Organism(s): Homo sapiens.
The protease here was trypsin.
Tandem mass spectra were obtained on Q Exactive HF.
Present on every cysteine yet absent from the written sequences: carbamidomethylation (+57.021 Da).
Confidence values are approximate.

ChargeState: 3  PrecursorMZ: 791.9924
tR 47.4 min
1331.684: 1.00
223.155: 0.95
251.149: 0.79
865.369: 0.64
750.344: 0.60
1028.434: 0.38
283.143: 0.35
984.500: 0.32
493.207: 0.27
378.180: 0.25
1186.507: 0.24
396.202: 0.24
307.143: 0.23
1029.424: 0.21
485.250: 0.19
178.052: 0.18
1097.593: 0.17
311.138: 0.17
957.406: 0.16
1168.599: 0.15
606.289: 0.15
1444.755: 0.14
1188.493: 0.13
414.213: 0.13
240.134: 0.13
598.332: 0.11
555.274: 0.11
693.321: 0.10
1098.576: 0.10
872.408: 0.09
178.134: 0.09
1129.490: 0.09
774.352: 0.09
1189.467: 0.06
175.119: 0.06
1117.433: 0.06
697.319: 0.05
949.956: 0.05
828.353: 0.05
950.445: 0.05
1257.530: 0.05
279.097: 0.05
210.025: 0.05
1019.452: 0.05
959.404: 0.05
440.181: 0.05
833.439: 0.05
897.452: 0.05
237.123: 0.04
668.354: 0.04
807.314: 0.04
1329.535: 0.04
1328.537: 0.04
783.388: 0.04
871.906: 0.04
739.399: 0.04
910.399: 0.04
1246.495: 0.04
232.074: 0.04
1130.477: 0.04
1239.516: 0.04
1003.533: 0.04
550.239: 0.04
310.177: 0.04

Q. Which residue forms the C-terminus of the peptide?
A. Lysine, i.e. K.

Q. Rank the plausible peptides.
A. FYEKEMECAGTYDGSIDACK
Assignment confidence: near certain
Lower-ranked matches: none close

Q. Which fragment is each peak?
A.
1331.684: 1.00 unknown
223.155: 0.95 unknown
251.149: 0.79 unknown
865.369: 0.64 y8+
750.344: 0.60 y7+
1028.434: 0.38 y9+
283.143: 0.35 a2+
984.500: 0.32 unknown
493.207: 0.27 y4+
378.180: 0.25 y3+
1186.507: 0.24 y11+
396.202: 0.24 unknown
307.143: 0.23 y2+
1029.424: 0.21 unknown
485.250: 0.19 unknown
178.052: 0.18 unknown
1097.593: 0.17 unknown
311.138: 0.17 b2+
957.406: 0.16 b7+
1168.599: 0.15 unknown
606.289: 0.15 y5+
1444.755: 0.14 unknown
1188.493: 0.13 unknown
414.213: 0.13 unknown
240.134: 0.13 unknown
598.332: 0.11 unknown
555.274: 0.11 unknown
693.321: 0.10 y6+
1098.576: 0.10 unknown
872.408: 0.09 unknown
178.134: 0.09 unknown
1129.490: 0.09 y10+
774.352: 0.09 unknown
1189.467: 0.06 unknown
175.119: 0.06 unknown
1117.433: 0.06 b8+
697.319: 0.05 b5+
949.956: 0.05 unknown
828.353: 0.05 b6+
950.445: 0.05 unknown
1257.530: 0.05 y12+
279.097: 0.05 internal YD
210.025: 0.05 unknown
1019.452: 0.05 unknown
959.404: 0.05 unknown
440.181: 0.05 b3+
833.439: 0.05 unknown
897.452: 0.05 unknown
237.123: 0.04 unknown
668.354: 0.04 unknown
807.314: 0.04 unknown
1329.535: 0.04 b11-H2O+ isotope
1328.537: 0.04 b11-H2O+
783.388: 0.04 unknown
871.906: 0.04 unknown
739.399: 0.04 unknown
910.399: 0.04 unknown
1246.495: 0.04 unknown
232.074: 0.04 internal CA
1130.477: 0.04 unknown
1239.516: 0.04 y12-H2O+
1003.533: 0.04 unknown
550.239: 0.04 unknown
310.177: 0.04 unknown

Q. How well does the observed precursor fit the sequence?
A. The error is -1.9 ppm relative to the theoretical m/z of 791.9939.